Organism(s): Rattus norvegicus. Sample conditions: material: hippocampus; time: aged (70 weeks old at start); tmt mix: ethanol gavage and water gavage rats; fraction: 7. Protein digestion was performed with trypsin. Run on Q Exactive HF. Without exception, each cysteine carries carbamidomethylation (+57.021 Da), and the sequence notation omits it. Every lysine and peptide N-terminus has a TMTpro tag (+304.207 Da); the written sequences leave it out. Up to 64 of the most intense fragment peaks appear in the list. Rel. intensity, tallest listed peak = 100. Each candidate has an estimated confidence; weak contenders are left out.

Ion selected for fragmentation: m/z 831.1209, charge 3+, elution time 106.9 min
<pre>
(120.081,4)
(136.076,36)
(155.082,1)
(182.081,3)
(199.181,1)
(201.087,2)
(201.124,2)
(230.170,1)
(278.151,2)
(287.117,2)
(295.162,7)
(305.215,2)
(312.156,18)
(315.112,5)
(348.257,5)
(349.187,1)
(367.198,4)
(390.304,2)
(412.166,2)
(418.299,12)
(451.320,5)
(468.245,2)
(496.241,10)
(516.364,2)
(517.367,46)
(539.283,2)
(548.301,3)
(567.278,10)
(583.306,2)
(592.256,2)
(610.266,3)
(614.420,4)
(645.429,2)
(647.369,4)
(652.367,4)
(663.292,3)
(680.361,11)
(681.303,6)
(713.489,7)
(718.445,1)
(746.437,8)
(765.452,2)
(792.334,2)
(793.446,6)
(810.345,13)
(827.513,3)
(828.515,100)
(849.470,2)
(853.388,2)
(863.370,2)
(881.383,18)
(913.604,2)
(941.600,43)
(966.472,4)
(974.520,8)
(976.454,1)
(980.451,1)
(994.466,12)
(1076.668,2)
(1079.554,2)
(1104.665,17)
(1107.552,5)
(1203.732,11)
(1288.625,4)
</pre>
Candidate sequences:
* IVPVDIYVPGCPPTAEALLY 0.99
Modifications: only the fixed ones; Chemical formula: C111[13C]7H184N22[15N]2O32S; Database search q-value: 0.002; Precursor neutral mass: 2490.341 Da; Specificity: one end was not made by the enzyme
Matched peaks:
  828.52 b5
  517.37 b2
  941.60 b6
  136.08 Y immonium
  312.16 internal-PVD
  1104.67 b7
  418.30 b1
  1203.73 b8
  567.28 internal-PPTAEA
  496.24 internal-PPTAE
  974.52 y9
  713.49 b4
  295.16 y2
  315.11 internal-PGC
  1288.63 y12
  367.20 internal-PPTA
  614.42 b3
  182.08 y1
  610.27 internal-PGCPPT
  305.22 tag ion
  412.17 internal-PGCP
  913.60 a6
  1076.67 a7
  201.09 internal-AE
  390.30 a1
  583.31 internal-PTAEAL
  155.08 internal-PG